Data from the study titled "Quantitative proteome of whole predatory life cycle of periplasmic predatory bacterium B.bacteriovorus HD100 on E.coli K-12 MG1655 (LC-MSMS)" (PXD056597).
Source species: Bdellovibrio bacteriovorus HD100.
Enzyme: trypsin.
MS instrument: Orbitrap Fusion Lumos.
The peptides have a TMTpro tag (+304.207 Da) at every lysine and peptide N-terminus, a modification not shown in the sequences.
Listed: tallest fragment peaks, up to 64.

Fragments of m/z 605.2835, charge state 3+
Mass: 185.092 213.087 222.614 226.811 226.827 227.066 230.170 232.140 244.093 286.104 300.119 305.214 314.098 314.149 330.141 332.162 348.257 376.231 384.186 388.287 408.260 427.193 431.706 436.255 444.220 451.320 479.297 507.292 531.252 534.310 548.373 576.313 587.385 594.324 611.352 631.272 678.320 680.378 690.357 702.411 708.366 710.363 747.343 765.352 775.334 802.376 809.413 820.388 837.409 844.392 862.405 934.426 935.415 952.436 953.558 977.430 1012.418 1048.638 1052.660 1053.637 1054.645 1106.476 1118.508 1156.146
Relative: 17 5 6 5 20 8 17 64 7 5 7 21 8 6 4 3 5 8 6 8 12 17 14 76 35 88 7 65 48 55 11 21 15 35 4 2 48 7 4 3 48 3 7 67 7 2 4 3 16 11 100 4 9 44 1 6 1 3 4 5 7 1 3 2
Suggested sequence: MASNEDPSFSPDGR
ID confidence: 99%
Mods: only the fixed ones
Molecular formula: C69[13C]7H117N19[15N]2O28S
Calculated monoisotopic mass: 1812.8273 Da
Precursor mass error: +0.7 ppm
Explained intensity: 73%
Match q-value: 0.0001
Protein: Tol-Pal system protein TolB (tolB, Q6MRB2)
Organism: Bdellovibrio bacteriovorus
Observed mass: 1812.829 Da
Labelled peaks:
185.092 int. PS
213.087 int. DP
222.614 y4++
232.140 y2+
244.093 int. NE
300.119 int. DPS
305.214 intact tag
314.149 int. PSF-H2O
330.141 y3-NH3+
332.162 int. PSF
408.260 a1+
427.193 y4-NH3+
431.706 y8++
436.255 b1+
444.220 y4+
479.297 a2+
507.292 b2+
531.252 y5+
576.313 b3-H2O+
594.324 b3+
631.272 int. PSFSPD
678.320 y6+
690.357 b4-H2O+
708.366 b4+
747.343 y7-H2O+
765.352 y7+
809.413 a5+
820.388 b5-NH3+
837.409 b5+
844.392 y8-H2O+
862.405 y8+
934.426 b6-H2O+
935.415 b6-NH3+
952.436 b6+
977.430 y9+
1106.476 y10+
1118.508 b8-H2O+